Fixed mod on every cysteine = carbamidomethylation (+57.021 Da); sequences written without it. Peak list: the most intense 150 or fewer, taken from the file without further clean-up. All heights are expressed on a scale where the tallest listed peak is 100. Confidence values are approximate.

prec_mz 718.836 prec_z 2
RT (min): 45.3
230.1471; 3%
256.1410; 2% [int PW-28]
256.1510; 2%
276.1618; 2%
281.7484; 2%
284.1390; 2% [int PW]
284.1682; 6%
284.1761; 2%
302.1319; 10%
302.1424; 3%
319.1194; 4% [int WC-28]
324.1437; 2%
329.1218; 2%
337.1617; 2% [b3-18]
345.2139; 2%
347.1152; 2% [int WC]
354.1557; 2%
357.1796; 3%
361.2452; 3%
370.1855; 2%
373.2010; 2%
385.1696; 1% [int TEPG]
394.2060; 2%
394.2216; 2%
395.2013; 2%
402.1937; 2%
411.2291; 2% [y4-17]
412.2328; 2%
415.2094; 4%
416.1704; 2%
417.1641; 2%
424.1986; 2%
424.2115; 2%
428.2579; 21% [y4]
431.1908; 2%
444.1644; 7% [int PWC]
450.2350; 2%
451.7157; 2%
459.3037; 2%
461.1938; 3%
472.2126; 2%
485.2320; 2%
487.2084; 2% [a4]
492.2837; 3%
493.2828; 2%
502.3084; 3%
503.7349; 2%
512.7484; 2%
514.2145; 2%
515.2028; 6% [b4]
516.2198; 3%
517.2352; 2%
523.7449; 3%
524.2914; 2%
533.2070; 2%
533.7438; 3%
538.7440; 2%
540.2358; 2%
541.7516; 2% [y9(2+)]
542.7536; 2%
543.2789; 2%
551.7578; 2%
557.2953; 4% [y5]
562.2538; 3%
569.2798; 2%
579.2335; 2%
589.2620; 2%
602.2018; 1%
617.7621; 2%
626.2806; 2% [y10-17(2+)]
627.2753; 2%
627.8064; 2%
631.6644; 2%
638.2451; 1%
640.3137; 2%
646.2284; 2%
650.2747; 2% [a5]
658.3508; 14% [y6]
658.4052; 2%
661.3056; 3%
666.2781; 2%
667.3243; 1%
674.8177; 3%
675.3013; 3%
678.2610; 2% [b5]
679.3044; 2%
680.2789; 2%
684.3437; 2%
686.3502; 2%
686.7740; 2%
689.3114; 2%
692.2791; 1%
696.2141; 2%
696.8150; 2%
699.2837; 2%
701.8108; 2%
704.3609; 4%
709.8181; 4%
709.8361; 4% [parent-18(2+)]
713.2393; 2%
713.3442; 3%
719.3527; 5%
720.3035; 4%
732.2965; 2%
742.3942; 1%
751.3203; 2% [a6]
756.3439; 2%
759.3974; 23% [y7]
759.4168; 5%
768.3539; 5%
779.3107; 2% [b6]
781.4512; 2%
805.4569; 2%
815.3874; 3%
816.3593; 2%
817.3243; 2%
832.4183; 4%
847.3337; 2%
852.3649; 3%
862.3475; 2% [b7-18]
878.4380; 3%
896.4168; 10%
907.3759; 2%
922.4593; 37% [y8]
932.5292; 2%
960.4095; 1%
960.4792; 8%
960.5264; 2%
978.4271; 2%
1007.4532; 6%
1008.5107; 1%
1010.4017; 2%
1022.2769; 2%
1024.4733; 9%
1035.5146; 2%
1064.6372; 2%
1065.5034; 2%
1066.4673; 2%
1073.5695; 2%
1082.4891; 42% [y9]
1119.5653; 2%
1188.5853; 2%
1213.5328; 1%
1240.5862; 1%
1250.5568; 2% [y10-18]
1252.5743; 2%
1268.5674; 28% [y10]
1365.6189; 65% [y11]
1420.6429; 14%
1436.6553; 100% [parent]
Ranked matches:
1. APWCYTTEPGVR	99%
Modifications: only the fixed ones | Calculated monoisotopic mass: 1435.6554 Da | Share of listed intensity explained: 55% | Backbone bonds with an ion: 8 of 11 | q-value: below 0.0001

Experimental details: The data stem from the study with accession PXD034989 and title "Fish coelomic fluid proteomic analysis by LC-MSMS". The study characterises the proteome of rainbow trout coelomic fluid and looks for proteins that explain why salmonid eggs stay viable after ovulation. Coelomic fluid from three salmonid species was compared with ovarian fluid from non-salmonid fishes. Rainbow trout coelomic fluid was also fractionated by gel filtration and anion exchange, and the fractions that preserved egg viability were analysed. The protease used was trypsin. Which instrument? timsTOF Pro.